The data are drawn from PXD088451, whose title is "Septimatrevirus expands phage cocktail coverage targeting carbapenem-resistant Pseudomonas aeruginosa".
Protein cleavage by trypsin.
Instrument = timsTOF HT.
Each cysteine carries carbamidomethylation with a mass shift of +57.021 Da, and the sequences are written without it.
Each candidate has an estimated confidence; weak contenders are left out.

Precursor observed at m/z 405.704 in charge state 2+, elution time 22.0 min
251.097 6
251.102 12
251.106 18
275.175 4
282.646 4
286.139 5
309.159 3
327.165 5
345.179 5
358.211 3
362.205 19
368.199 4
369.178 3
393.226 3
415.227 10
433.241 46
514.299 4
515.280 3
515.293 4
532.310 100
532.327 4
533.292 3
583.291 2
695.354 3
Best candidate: DYVASQK
Reliability: firm, 99%
Source protein: Tail fiber protein (A0A6M4B7C7)
Position in protein: 380-386
Peak assignments:
m/z 532.310: y5
m/z 433.241: y4
m/z 362.205: y3
m/z 251.102: a2
m/z 415.227: y4-18
m/z 345.179: y3-17
m/z 275.175: y2
m/z 514.299: y5-18
m/z 515.280: y5-17